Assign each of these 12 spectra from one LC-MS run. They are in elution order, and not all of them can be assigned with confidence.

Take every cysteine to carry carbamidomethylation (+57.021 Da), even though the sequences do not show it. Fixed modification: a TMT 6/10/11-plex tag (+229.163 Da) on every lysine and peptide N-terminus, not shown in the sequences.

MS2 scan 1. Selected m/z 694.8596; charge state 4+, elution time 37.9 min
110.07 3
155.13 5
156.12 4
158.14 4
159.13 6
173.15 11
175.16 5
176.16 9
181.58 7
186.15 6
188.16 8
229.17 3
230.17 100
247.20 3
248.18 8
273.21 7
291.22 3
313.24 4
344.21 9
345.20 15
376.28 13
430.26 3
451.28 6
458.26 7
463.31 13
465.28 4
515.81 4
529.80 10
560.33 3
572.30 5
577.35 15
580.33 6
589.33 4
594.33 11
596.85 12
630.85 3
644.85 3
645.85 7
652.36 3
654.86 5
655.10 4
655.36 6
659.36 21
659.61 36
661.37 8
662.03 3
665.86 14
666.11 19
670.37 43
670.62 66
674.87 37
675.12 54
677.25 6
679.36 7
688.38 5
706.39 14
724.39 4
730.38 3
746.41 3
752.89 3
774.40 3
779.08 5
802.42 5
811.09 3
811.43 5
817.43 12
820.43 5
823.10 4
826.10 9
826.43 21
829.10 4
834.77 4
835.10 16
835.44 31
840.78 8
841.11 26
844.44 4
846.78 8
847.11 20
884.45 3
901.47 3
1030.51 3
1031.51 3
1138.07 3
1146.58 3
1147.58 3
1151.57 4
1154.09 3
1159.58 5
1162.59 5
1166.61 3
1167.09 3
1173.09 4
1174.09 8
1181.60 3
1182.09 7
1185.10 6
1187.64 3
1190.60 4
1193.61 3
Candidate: NNNKEETS[+79.9663]EKEENSK
Posterior probability: 0.85
Close rivals: NNNKEET[+79.9663]SEKEENSK - 0.10
Too few site-determining ions to place the modification firmly.
Modified residues: phosphorylation on S8 | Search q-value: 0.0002 | Organism: Plasmodium falciparum
Peak annotations (top candidate): y1 = 376.28, y2 = 463.31, y3 = 577.35, y4 = 706.39, y5 = 835.44, y6++ = 596.85, y7++ = 661.37, b1 = 344.21, b2 = 458.26, b3 = 572.30, b4++ = 465.28, b5++ = 529.80, b6 = 1187.64, b6++ = 594.33, b7++ = 644.85, y3-NH3 = 560.33, y4-H2O = 688.38, y5-H2O = 817.43, y7-H2O++ = 652.36, y9-H3PO4++ = 746.41, y13-NH3++ = 1151.57, b8-H3PO4++ = 679.36, a2 = 430.26, prec-H3PO4++++ = 670.37, tag ion = 230.17, prec-H3PO4++++ iso1 = 670.62

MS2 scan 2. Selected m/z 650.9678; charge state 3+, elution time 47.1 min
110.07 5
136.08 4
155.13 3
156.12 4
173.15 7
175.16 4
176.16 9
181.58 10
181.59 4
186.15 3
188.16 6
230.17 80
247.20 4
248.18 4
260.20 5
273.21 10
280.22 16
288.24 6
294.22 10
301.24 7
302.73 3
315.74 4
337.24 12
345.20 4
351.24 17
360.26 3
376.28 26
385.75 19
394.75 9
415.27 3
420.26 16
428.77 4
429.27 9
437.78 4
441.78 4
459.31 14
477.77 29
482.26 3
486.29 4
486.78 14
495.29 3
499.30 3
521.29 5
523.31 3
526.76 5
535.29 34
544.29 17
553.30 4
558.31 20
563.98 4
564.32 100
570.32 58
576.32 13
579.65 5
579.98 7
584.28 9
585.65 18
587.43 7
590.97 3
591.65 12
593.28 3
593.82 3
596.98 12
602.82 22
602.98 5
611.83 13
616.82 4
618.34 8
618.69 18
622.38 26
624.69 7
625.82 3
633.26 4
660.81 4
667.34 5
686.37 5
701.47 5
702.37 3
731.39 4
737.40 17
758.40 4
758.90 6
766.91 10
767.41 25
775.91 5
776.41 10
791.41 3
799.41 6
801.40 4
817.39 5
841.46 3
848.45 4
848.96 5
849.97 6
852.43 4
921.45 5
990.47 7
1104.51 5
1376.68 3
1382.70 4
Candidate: KNS[+79.9663]S[+79.9663]DDYM[+15.9949]K
Posterior probability: 0.85
Modified residues: phosphorylation on S3, phosphorylation on S4 and oxidation on M8 | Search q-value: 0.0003 | Organism: Plasmodium falciparum
Peak annotations: y1 = 376.28, y2 = 523.31, y3 = 686.37, y4 = 801.40, b1 = 587.43, b1++ = 294.22, b2 = 701.47, b2++ = 351.24, b6++ = 633.26, y2-CH4SO = 459.31, y3-CH4SO = 622.38, y4-CH4SO = 737.40, y5-CH4SO = 852.43, b3-H3PO4++ = 385.75, b5-H3PO4++ = 526.76, b6-H3PO4++ = 584.28, imm(Y) = 136.08, tag ion = 230.17

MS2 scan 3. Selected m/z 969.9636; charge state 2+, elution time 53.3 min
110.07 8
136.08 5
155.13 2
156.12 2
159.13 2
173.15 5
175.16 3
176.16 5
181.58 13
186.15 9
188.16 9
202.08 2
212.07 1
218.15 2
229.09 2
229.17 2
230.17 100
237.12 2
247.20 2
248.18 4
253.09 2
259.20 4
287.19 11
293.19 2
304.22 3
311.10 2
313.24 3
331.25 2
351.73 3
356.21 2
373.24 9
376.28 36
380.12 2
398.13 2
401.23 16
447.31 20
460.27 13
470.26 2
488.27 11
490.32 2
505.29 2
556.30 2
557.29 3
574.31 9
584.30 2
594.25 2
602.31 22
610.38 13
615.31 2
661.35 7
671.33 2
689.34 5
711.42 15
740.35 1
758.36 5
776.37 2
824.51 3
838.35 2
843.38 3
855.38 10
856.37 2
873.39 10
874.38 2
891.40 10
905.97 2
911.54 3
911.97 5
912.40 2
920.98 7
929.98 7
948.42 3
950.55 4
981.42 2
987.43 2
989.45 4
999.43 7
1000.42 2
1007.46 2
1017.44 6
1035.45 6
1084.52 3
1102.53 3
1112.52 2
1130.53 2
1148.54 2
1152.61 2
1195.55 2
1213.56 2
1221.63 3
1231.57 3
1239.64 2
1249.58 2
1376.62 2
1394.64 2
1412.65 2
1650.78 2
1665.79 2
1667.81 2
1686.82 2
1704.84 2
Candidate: GNSNSSDGS[+79.9663]ITYAK
Posterior probability: 0.95
Modified residues: phosphorylation on S9 | Organism: Plasmodium falciparum
Peak annotations: y1 = 376.28, y2 = 447.31, y3 = 610.38, y4 = 711.42, y5 = 824.51, b1 = 287.19, b2 = 401.23, b3 = 488.27, b4 = 602.31, b5 = 689.34, b6 = 776.37, b7 = 891.40, b8 = 948.42, y7-H3PO4 = 950.55, y9-H3PO4 = 1152.61, y10-H3PO4 = 1239.64, b3-H2O = 470.26, b4-H2O = 584.30, b5-H2O = 671.33, b6-H2O = 758.36, b7-H2O = 873.39, b7-NH3 = 874.38, b9-H3PO4 = 1017.44, b10-H3PO4 = 1130.53, b11-H3PO4 = 1231.57, b12-H3PO4 = 1394.64, a1 = 259.20, a2 = 373.24, a3 = 460.27, a4 = 574.31, a5 = 661.35, prec-H3PO4++ = 920.98, int NS = 202.08, imm(Y) = 136.08, tag ion = 230.17

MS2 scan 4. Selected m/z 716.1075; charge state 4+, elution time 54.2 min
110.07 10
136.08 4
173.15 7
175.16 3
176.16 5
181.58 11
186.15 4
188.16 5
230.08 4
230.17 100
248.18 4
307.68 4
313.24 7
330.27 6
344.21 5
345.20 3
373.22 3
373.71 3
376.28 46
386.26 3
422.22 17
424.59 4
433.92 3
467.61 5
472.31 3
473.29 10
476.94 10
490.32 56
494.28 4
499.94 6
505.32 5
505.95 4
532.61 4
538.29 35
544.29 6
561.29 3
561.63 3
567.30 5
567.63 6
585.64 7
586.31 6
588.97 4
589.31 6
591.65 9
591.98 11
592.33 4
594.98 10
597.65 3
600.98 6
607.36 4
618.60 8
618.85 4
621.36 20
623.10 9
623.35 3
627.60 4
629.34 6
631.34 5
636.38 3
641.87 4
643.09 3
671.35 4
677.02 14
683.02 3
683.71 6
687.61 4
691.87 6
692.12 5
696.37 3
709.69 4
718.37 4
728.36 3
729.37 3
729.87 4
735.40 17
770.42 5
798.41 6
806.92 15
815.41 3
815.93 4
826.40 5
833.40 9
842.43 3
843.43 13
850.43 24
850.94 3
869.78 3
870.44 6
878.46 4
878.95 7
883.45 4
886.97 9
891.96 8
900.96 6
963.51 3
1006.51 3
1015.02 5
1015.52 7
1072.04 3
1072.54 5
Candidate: NNRNDKVES[+79.9663]DSTIDNMNK
Posterior probability: 0.75
Close rivals: NNRNDKVESDS[+79.9663]TIDNMNK - 0.15; NNRNDKVESDST[+79.9663]IDNMNK - 0.10
Too few site-determining ions to place the modification firmly.
Peak annotations (top candidate): y1 = 376.28, y2 = 490.32, y3 = 621.36, y4 = 735.40, y5 = 850.43, y6 = 963.51, b1 = 344.21, b3++ = 307.68, b5 = 843.43, b5++ = 422.22, b7+++ = 433.92, b8+++ = 476.94, y2-H2O = 472.31, y2-NH3 = 473.29, y4-NH3 = 718.37, y5-NH3 = 833.40, y8-H2O++ = 567.30, b5-NH3 = 826.40, b6-NH3++ = 592.33, b7-NH3++ = 641.87, b10-H3PO4++ = 806.92, b12-H3PO4++ = 900.96, b14-H3PO4++ = 1015.02, b15-H3PO4++ = 1072.04, tag ion = 230.17, b14-H3PO4++ iso1 = 1015.52, b15-H3PO4++ iso1 = 1072.54

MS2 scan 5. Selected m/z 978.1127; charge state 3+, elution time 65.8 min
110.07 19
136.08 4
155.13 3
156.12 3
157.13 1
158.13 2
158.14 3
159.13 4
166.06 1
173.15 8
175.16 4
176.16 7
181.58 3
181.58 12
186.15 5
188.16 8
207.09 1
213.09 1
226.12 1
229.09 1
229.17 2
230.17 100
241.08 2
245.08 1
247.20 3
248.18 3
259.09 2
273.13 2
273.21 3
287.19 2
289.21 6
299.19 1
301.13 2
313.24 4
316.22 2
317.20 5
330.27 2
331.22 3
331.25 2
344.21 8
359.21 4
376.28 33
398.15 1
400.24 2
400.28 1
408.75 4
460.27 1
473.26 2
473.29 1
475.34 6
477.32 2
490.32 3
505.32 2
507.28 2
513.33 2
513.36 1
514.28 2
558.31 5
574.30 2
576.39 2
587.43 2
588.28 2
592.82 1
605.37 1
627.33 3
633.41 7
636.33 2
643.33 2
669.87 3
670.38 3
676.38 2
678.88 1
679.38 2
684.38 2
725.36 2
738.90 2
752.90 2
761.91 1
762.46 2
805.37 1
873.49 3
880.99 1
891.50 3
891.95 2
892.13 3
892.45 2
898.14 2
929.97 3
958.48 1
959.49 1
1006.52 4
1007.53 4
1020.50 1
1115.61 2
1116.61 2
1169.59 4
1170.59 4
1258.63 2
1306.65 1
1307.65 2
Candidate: SM[+15.9949]NEKDS[+79.9663]S[+79.9663]IHYDEEGTVK
Posterior probability: 0.70
Close rivals: S[+79.9663]M[+15.9949]NEKDS[+79.9663]SIHYDEEGTVK - 0.15; S[+79.9663]M[+15.9949]NEKDSS[+79.9663]IHYDEEGTVK - 0.10
Too few site-determining ions to place the modification firmly.
Organism: Plasmodium falciparum
Peak annotations (top candidate): y1 = 376.28, y2 = 475.34, y3 = 576.39, y4 = 633.41, y5 = 762.46, y6 = 891.50, y7 = 1006.52, y8 = 1169.59, y9 = 1306.65, b1 = 317.20, y6-H2O = 873.49, b2-CH4SO = 400.24, b3-CH4SO = 514.28, b4-CH4SO = 643.33, b6-CH4SO = 1115.61, a1 = 289.21, imm(H) = 110.07, imm(Y) = 136.08, tag ion = 230.17, y7 iso1 = 1007.53, b6-CH4SO iso1 = 1116.61, y8 iso1 = 1170.59, y9 iso1 = 1307.65

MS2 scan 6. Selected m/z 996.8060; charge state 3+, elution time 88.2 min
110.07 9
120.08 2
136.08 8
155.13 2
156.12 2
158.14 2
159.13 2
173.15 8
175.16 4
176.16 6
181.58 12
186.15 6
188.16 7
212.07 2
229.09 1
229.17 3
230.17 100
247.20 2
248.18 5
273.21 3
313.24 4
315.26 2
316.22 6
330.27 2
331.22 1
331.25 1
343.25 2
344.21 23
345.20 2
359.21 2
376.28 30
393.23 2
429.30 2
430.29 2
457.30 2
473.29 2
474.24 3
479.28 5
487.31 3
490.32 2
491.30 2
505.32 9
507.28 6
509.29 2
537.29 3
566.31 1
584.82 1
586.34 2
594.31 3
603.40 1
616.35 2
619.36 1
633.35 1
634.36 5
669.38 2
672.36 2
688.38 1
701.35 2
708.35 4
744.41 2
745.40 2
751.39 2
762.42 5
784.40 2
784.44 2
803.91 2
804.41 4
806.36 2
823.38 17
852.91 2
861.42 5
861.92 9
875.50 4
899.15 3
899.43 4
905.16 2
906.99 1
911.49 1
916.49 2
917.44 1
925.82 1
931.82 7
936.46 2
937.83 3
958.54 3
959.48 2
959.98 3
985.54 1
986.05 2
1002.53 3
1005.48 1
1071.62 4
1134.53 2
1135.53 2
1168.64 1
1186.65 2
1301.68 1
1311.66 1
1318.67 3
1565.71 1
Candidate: NYSNDIS[+79.9663]EKDDLT[+79.9663]IQEEK
Posterior probability: 0.99
Modified residues: phosphorylation on S7 and phosphorylation on T13 | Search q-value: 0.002 | Organism: Plasmodium falciparum
Peak annotations: y1 = 376.28, y2 = 505.32, y3 = 634.36, y4 = 762.42, y5 = 875.50, b1 = 344.21, b2 = 507.28, b3 = 594.31, b4 = 708.35, b5 = 823.38, b6 = 936.46, y2-H2O = 487.31, y3-H2O = 616.35, y4-H2O = 744.41, y4-NH3 = 745.40, y6-H3PO4 = 958.54, y7-H3PO4 = 1071.62, y8-H3PO4 = 1186.65, y9-H3PO4 = 1301.68, b5-NH3 = 806.36, b7-H3PO4 = 1005.48, b8-H3PO4 = 1134.53, b10-H3PO4++ = 803.91, b11-H3PO4++ = 861.42, a1 = 316.22, a2 = 479.28, a3 = 566.31, imm(Y) = 136.08, tag ion = 230.17, b11-H3PO4++ iso1 = 861.92, b8-H3PO4 iso1 = 1135.53

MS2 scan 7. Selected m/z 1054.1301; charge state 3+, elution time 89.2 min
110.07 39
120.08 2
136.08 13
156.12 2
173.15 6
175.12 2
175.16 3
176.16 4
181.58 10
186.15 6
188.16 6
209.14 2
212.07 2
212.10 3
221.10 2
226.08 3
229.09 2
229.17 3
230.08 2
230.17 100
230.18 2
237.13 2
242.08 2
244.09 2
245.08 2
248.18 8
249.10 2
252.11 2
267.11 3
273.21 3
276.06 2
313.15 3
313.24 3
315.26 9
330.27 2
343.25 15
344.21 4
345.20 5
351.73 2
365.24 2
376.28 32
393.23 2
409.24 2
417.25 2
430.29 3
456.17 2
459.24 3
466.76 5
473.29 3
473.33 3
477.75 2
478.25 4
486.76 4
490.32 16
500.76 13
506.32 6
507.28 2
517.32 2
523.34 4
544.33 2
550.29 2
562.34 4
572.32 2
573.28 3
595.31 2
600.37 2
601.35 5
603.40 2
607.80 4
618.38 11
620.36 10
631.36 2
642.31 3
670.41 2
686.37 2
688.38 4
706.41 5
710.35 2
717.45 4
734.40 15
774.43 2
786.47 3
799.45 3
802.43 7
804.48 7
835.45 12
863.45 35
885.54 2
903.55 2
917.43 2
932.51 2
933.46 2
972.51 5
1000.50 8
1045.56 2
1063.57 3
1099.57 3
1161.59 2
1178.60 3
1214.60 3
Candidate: LYNNEHVDS[+79.9663]YDS[+79.9663]GVDCVSVQNK
Posterior probability: 0.60
Close rivals: LYNNEHVDS[+79.9663]Y[+79.9663]DSGVDCVSVQNK - 0.35; LYNNEHVDSY[+79.9663]DS[+79.9663]GVDCVSVQNK - 0.05
Too few site-determining ions to place the modification firmly.
Organism: Plasmodium falciparum
Peak annotations (top candidate): y1 = 376.28, y2 = 490.32, y3 = 618.38, y4 = 717.45, y5 = 804.48, y6 = 903.55, y7 = 1063.57, y8 = 1178.60, b1 = 343.25, b2 = 506.32, b3 = 620.36, b4 = 734.40, b5 = 863.45, b6 = 1000.50, b6++ = 500.76, b7 = 1099.57, b7++ = 550.29, b8 = 1214.60, b8++ = 607.80, y2-NH3 = 473.29, y3-H2O = 600.37, y3-NH3 = 601.35, y5-H2O = 786.47, y6-H2O = 885.54, y7-H2O = 1045.56, b9-H3PO4++ = 642.31, a1 = 315.26, a4 = 706.41, a5 = 835.45, a6 = 972.51, int HV-CO = 209.14, int NE-H2O = 226.08, int NN = 229.09, int HV = 237.13, int NE = 244.09, int EH-H2O = 249.10, int EH = 267.11, int DC = 276.06, imm(H) = 110.07, imm(Y) = 136.08, tag ion = 230.17

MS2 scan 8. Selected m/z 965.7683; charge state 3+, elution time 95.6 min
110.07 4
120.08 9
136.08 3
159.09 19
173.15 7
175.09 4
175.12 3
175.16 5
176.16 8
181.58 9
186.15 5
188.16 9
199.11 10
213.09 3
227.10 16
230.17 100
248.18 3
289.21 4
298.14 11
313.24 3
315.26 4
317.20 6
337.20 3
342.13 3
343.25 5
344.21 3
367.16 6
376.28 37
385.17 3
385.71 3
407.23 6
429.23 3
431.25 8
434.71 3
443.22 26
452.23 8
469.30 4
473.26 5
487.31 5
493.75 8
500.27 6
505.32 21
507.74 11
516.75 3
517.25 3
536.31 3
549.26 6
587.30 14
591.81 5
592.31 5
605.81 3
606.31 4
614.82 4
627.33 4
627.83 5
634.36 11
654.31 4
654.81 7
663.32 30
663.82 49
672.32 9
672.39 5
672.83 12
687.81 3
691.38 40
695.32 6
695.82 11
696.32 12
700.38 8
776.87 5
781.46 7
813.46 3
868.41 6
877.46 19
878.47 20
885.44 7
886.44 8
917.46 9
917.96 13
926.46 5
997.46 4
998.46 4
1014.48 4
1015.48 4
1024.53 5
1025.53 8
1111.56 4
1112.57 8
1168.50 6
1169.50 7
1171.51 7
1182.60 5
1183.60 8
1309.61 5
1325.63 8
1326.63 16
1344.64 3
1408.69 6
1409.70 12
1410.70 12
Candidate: SNS[+79.9663]RNDEM[+15.9949]LDPEASFWGEEK
Posterior probability: 0.99
Modified residues: phosphorylation on S3 and oxidation on M8 | Organism: Plasmodium falciparum
Peak annotations: y1 = 376.28, y2 = 505.32, y3 = 634.36, y4 = 691.38, y5 = 877.46, y6 = 1024.53, y7 = 1111.56, y8 = 1182.60, y8++ = 591.81, y10 = 1408.69, b1 = 317.20, b2 = 431.25, y2-H2O = 487.31, b3-H3PO4 = 500.27, b5-H3PO4++ = 385.71, b6-H3PO4 = 885.44, b6-H3PO4++ = 443.22, b7-H3PO4 = 1014.48, b7-H3PO4++ = 507.74, b10-H3PO4++ = 695.32, a1 = 289.21, int PEA = 298.14, int DPE = 342.13, int PEAS = 385.17, imm(F) = 120.08, imm(W) = 159.09, tag ion = 230.17, y8++ iso1 = 592.31, y5 iso1 = 878.47, b6-H3PO4 iso1 = 886.44, b7-H3PO4 iso1 = 1015.48

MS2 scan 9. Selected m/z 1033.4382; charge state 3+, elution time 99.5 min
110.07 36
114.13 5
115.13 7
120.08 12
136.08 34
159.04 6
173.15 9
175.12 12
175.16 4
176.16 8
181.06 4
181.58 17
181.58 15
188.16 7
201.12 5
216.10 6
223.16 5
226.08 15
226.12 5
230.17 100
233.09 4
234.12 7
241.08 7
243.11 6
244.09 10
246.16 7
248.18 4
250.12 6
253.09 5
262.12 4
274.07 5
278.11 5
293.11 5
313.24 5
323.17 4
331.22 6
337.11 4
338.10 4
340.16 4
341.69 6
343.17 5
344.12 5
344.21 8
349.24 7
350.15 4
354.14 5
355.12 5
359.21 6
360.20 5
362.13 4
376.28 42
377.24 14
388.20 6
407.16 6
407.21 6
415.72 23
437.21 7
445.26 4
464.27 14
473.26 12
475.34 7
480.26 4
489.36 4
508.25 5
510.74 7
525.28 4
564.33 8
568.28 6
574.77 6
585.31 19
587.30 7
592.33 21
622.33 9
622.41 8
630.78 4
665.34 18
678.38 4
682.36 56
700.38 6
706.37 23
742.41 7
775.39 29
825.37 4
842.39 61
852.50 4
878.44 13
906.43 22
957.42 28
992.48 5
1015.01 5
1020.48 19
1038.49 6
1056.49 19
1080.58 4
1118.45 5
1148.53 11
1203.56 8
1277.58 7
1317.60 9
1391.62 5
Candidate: FSQNS[+79.9663]MNQENYENFVDCPPQNAR
Posterior probability: 0.99
Modified residues: phosphorylation on S5 | Organism: Plasmodium falciparum
Peak annotations: y1 = 175.12, y2 = 246.16, y3 = 360.20, y5 = 585.31, y6 = 682.36, y6++ = 341.69, y7 = 842.39, y8 = 957.42, y9 = 1056.49, y10 = 1203.56, y11 = 1317.60, b1 = 377.24, b2 = 464.27, b3 = 592.33, b4 = 706.37, b7 = 1118.45, y3-NH3 = 343.17, y5-NH3 = 568.28, y6-NH3 = 665.34, y7-NH3 = 825.37, y9-H2O = 1038.49, b5-H3PO4 = 775.39, b6-H3PO4 = 906.43, b7-H3PO4 = 1020.48, b8-H3PO4 = 1148.53, b9-H3PO4 = 1277.58, b10-H3PO4 = 1391.62, a1 = 349.24, a3 = 564.33, a4 = 678.38, int SQ = 216.10, int EN-H2O = 226.08, int PQ = 226.12, int NF-CO = 234.12, int QN = 243.11, int EN = 244.09, int NY-CO = 250.12, int NF = 262.12, int NY = 278.11, int YE = 293.11, int PPQ = 323.17, int PQN = 340.16, int ENY = 407.16, int PPQN = 437.21, int PPQNA = 508.25, imm(F) = 120.08, imm(Y) = 136.08, tag ion = 230.17

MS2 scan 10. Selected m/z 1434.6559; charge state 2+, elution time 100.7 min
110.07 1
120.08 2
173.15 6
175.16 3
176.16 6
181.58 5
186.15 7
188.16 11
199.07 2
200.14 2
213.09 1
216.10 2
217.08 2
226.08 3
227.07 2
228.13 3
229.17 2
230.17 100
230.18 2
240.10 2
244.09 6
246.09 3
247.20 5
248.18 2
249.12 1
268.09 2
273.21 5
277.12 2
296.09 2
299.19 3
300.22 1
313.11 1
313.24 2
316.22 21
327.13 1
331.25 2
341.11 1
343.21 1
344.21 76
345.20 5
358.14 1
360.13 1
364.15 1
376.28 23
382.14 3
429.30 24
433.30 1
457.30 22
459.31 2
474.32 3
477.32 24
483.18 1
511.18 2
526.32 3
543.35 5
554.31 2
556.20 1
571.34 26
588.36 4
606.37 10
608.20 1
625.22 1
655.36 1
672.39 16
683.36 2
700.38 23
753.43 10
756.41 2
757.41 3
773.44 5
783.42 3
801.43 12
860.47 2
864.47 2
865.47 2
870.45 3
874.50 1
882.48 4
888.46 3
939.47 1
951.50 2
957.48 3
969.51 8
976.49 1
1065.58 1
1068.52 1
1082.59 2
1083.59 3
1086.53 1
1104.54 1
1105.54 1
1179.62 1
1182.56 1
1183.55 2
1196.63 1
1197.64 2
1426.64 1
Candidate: NINETSS[+79.9663]ENENMNISEFETK
Posterior probability: 0.90
Close rivals: NINETS[+79.9663]SENENMNISEFETK - 0.05
Too few site-determining ions to place the modification firmly.
Modified residues: phosphorylation on S7 | Organism: Plasmodium falciparum
Peak annotations (top candidate): y1 = 376.28, y2 = 477.32, y3 = 606.37, y4 = 753.43, y5 = 882.48, y6 = 969.51, y7 = 1082.59, y8 = 1196.63, b1 = 344.21, b2 = 457.30, b3 = 571.34, b4 = 700.38, b5 = 801.43, b6 = 888.46, y2-H2O = 459.31, y3-H2O = 588.36, y5-H2O = 864.47, y6-H2O = 951.50, y8-NH3 = 1179.62, b3-NH3 = 554.31, b4-NH3 = 683.36, b5-H2O = 783.42, b6-H2O = 870.45, b7-H3PO4 = 957.48, b8-H3PO4 = 1086.53, a1 = 316.22, a2 = 429.30, a3 = 543.35, a4 = 672.39, a5 = 773.44, a6 = 860.47, int SE-H2O = 199.07, int IN-CO = 200.14, int NE-CO = 216.10, int SE = 217.08, int NE-H2O = 226.08, int IN = 228.13, int NE = 244.09, int NM = 246.09, int EF-CO = 249.12, int EF = 277.12, int NEN = 358.14, int NMN = 360.13, int SEF = 364.15, imm(F) = 120.08, tag ion = 230.17

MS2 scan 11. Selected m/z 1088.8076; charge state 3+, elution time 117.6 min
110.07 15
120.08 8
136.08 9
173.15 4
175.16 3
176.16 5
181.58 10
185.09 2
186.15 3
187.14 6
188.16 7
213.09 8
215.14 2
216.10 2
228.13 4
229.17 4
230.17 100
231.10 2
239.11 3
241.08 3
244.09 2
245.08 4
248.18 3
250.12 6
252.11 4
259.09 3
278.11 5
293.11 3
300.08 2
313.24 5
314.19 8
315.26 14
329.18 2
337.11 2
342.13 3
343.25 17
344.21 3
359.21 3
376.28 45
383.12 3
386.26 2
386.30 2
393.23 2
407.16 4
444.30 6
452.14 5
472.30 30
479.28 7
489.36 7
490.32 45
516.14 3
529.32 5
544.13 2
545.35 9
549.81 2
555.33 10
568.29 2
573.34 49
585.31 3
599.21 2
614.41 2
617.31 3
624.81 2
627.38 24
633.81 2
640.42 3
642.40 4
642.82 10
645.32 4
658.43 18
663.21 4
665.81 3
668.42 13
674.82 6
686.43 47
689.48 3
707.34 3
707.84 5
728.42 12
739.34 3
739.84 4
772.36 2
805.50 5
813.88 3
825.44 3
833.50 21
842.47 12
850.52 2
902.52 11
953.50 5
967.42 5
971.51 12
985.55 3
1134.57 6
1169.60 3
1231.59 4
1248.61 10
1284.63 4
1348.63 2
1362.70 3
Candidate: IETIFS[+79.9663]M[+15.9949]S[+79.9663]DDEETINYENTHNK
Posterior probability: 0.65
Close rivals: IETIFS[+79.9663]M[+15.9949]SDDEET[+79.9663]INYENTHNK - 0.20; IETIFSM[+15.9949]S[+79.9663]DDEET[+79.9663]INYENTHNK - 0.10
Too few site-determining ions to place the modification firmly.
Organism: Plasmodium falciparum
Peak annotations (top candidate): y1 = 376.28, y2 = 490.32, y3 = 627.38, y3++ = 314.19, y4 = 728.42, y5 = 842.47, y6 = 971.51, y7 = 1134.57, y8 = 1248.61, y8++ = 624.81, b1 = 343.25, b2 = 472.30, b3 = 573.34, b4 = 686.43, b5 = 833.50, y5-NH3 = 825.44, y6-H2O = 953.50, y8-NH3 = 1231.59, b3-H2O = 555.33, b4-H2O = 668.42, b6-H3PO4 = 902.52, a1 = 315.26, a2 = 444.30, a3 = 545.35, a4 = 658.43, a5 = 805.50, int TI-CO = 187.14, int ET-H2O = 213.09, int TI = 215.14, int NT = 216.10, int IN = 228.13, int ET = 231.10, int TH = 239.11, int EE-H2O = 241.08, int EN = 244.09, int DE = 245.08, int NY-CO = 250.12, int HN = 252.11, int EE = 259.09, int NY = 278.11, int YE = 293.11, int TIN = 329.18, int NYE = 407.16, imm(H) = 110.07, imm(F) = 120.08, imm(Y) = 136.08, tag ion = 230.17

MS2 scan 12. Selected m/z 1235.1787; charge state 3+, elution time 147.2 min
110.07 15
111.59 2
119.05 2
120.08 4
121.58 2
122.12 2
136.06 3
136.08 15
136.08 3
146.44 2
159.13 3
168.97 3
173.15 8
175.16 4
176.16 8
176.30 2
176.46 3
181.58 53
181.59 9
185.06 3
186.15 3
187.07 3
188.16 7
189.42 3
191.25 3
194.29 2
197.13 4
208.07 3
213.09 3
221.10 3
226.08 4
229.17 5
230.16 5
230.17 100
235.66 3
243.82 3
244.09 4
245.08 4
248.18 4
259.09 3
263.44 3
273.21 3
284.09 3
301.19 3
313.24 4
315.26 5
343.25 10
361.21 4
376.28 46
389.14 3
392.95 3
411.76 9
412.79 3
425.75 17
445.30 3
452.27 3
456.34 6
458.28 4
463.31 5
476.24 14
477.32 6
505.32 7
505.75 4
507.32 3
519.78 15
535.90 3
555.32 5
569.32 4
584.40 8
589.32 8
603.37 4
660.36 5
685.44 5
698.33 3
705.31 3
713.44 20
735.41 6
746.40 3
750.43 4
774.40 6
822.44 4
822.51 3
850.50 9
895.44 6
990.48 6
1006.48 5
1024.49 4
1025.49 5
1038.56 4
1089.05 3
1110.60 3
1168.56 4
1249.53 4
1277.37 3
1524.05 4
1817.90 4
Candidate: MDLANSEQNYLEGDLTS[+79.9663]DMY[+79.9663]ECTEEK
Posterior probability: 0.25
Close rivals: MDLANSEQNYLEGDLT[+79.9663]S[+79.9663]DMYECTEEK - 0.20; MDLANSEQNYLEGDLT[+79.9663]SDMY[+79.9663]ECTEEK - 0.15; MDLANSEQNY[+79.9663]LEGDLTS[+79.9663]DMYECTEEK - 0.10
Too few site-determining ions to place the modification firmly.
Peak annotations (top candidate): y1 = 376.28, y2 = 505.32, y4 = 735.41, y5 = 895.44, y6 = 1024.49, b1 = 361.21, b2 = 476.24, b3 = 589.32, b4 = 660.36, b5 = 774.40, b7 = 990.48, imm(Y) = 136.08, tag ion = 230.17

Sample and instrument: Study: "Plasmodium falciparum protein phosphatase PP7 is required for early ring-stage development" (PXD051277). Sample source (organism): Plasmodium falciparum 3D7. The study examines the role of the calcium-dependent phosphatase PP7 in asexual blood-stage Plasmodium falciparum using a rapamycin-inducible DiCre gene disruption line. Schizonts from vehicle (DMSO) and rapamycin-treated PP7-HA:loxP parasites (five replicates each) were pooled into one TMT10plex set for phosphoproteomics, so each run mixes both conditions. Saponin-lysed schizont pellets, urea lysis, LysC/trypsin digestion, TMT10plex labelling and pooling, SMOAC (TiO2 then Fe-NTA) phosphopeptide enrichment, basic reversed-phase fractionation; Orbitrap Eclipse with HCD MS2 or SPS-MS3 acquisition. The sample: strain: 3D7 DiCre PP7-HA:loxP; material: schizonts (saponin-lysed parasite pellet); medium: RPMI 1640 with Albumax II in human erythrocytes; extract: SMOAC phosphopeptide enrichment, basic reversed-phase fractionation; tmt channels: vehicle (DMSO) vs rapamycin-induced PP7 disruption, 5 each; fraction: fraction 4. The digesting enzyme was trypsin. Note that the data were acquired on Orbitrap Eclipse with HCD fragmentation.